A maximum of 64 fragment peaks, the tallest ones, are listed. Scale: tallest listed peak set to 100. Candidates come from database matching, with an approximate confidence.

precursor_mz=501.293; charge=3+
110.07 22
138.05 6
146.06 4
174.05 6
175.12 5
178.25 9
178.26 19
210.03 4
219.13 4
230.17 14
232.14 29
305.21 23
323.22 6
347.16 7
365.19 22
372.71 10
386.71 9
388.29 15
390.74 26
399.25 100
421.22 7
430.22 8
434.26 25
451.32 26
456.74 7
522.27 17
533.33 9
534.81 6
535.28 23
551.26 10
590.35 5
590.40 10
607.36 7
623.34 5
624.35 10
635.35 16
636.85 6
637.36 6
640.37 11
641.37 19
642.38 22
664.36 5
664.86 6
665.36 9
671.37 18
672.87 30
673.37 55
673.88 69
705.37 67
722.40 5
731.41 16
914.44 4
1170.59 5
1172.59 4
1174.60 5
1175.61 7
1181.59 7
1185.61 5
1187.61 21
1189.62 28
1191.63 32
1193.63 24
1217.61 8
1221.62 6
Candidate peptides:
#1 [TMTpro]-EVGDW[Trp->Kynurenin]RK[TMTpro] - probable, 90%
Elemental formula: C54[13C]14H110N14[15N]4O19 | Calculated monoisotopic mass: 1500.8546 Da | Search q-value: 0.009 | Precursor neutral mass: 1500.857 Da | Order not shown by the fragments: W5-R6
Fragment annotation:
305.21: intact tag
390.74: y3-NH3^2+
399.25: y3^2+
434.26: b1
451.32: y1
533.33: b2
534.81: y6^2+
590.35: b3
590.40: y2-NH3
705.37: b4

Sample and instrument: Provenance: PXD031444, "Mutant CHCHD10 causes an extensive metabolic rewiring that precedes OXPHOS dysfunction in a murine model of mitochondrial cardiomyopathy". The origin of the sample is Mus musculus. The sample: material: heart. The proteins underwent trypsin digestion. Spectra were recorded on Orbitrap Fusion Lumos using HCD fragmentation.